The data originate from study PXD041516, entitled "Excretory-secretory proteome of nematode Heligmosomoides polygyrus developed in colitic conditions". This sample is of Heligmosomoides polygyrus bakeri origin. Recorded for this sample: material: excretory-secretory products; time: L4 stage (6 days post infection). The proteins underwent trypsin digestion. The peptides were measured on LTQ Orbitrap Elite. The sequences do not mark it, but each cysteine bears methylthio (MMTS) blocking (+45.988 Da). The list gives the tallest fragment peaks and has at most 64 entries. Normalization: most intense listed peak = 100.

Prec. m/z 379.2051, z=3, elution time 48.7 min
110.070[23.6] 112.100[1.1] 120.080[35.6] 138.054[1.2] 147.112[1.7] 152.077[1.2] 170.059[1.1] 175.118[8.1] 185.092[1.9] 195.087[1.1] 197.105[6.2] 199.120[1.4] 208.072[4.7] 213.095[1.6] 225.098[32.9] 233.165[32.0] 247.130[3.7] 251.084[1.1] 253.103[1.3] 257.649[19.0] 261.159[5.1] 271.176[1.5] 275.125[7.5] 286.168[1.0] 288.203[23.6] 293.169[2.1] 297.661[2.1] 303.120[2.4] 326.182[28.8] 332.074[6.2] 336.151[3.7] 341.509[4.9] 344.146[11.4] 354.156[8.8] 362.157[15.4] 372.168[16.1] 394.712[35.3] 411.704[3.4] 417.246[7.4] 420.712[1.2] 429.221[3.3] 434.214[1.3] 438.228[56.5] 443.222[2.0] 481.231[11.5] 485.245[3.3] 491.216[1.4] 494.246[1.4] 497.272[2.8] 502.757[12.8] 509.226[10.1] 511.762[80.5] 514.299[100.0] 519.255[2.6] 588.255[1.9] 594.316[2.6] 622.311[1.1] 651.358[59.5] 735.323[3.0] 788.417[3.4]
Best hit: LFSHHPELR (confidence 99%)
Formula: C52H78N16O13
Calculated monoisotopic mass: 1134.5934 Da
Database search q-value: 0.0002
Measured neutral mass: 1134.593 Da
Residues the ladder does not order: none
Fragment ions:
110.070[23.6](H immonium) 112.100[1.1](?) 120.080[35.6](F immonium) 138.054[1.2](?) 147.112[1.7](?) 152.077[1.2](?) 170.059[1.1](?) 175.118[8.1](y1) 185.092[1.9](?) 195.087[1.1](?) 197.105[6.2](int(SH-CO)) 199.120[1.4](?) 208.072[4.7](?) 213.095[1.6](?) 225.098[32.9](int(SH)) 233.165[32.0](a2) 247.130[3.7](int(HH-CO)) 251.084[1.1](?) 253.103[1.3](?) 257.649[19.0](y4²⁺) 261.159[5.1](b2) 271.176[1.5](y2-NH3) 275.125[7.5](int(HH)) 286.168[1.0](?) 288.203[23.6](y2) 293.169[2.1](?) 297.661[2.1](?) 303.120[2.4](?) 326.182[28.8](y5²⁺) 332.074[6.2](?) 336.151[3.7](?) 341.509[4.9](y8³⁺) 344.146[11.4](int(SHH-H2O)) 354.156[8.8](int(FSH-H2O)) 362.157[15.4](int(SHH)) 372.168[16.1](int(FSH)) 394.712[35.3](y6²⁺) 411.704[3.4](?) 417.246[7.4](y3) 420.712[1.2](?) 429.221[3.3](y7-H2O²⁺) 434.214[1.3](?) 438.228[56.5](y7²⁺) 443.222[2.0](?) 481.231[11.5](?) 485.245[3.3](?) 491.216[1.4](?) 494.246[1.4](?) 497.272[2.8](y4-NH3) 502.757[12.8](y8-H2O²⁺) 509.226[10.1](int(FSHH)) 511.762[80.5](y8²⁺) 514.299[100.0](y4) 519.255[2.6](?) 588.255[1.9](?) 594.316[2.6](a5) 622.311[1.1](b5) 651.358[59.5](y5) 735.323[3.0](?) 788.417[3.4](y6)